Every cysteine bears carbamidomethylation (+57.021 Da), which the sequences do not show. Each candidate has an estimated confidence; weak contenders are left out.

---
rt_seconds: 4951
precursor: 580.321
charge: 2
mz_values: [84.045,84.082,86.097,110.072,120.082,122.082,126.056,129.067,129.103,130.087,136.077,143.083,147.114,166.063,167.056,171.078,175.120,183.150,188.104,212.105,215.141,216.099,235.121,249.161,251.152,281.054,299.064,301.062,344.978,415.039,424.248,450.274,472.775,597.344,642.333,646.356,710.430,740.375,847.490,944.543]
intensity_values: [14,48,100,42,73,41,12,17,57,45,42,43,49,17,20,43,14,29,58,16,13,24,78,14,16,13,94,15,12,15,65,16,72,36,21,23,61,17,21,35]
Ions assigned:
147.114  y(1) +K
450.274  y(4) +FGV
597.344  y(5) +F
710.430  y(6) +I
847.490  y(7) +H
424.248  y(7)^2
944.543  y(8) +P
472.775  y(8)^2
216.099  b(2) +NT
129.103  y(1)-H2O
130.087  y(1)-NH3
188.104  a(2)
235.121  internal-PH
251.152  internal-HI
84.082  immonium K-NH3
86.097  immonium L/I
110.072  immonium H
120.082  immonium F
Ranked matches:
1) NTPHIFFGVK: 99%
Calculated monoisotopic mass: 1158.6186 Da | Protein: Putative vitellogenin-1 (A0A4D5RGV6) | Neutral mass: 1158.627 Da | Order not fixed by the main ion series: N1-T2, F7-V9

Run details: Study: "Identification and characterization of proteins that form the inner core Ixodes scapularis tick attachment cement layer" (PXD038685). Species listed for the study: Ixodes scapularis and Oryctolagus cuniculus. Laser-captured cement from skin cryosections extracted in urea buffer, reduced (TCEP), alkylated (iodoacetamide), trypsin-digested in solution; nanoflow reversed-phase C18 LC-MS/MS on Easy NanoLC II with Q Exactive, searched against tick and rabbit proteins. Sample conditions: extract: urea protein extract, trypsin digest. Digestion protease: trypsin. Data were collected on Q Exactive HF.